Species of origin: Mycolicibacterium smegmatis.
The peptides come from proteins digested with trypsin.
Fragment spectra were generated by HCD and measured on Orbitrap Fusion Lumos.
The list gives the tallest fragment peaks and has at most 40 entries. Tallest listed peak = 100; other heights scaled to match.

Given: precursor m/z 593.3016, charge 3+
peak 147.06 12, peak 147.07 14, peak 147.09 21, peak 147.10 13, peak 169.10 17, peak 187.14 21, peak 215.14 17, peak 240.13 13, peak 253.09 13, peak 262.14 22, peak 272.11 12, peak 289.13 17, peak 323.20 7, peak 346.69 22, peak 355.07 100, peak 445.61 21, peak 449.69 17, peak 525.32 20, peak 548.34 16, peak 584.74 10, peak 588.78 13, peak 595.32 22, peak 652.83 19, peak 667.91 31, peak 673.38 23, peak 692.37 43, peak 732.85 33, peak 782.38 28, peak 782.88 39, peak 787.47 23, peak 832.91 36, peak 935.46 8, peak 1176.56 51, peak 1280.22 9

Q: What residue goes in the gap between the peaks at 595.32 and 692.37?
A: Between the peaks lies a gap of 97.05, matching proline (P), for which the residue mass is 97.05.

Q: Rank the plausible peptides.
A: LTVC(cam)KPGSGDAPSVAYR - very high

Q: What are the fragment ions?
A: 169.10 (int(AP)) | 187.14 (a2) | 215.14 (b2) | 289.13 (int(C(cam)K)) | 346.69 (y6++) | 588.78 (y12++) | 595.32 (y5) | 652.83 (y13++) | 692.37 (y6) | 732.85 (y14++) | 782.38 (y15++) | 782.88 (y15++ isotope) | 832.91 (y16++) | 935.46 (y9) | 1176.56 (y12)

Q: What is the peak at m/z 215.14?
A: mz=215.14; ion=b2; description=the first 2 residues (LT), charge 1+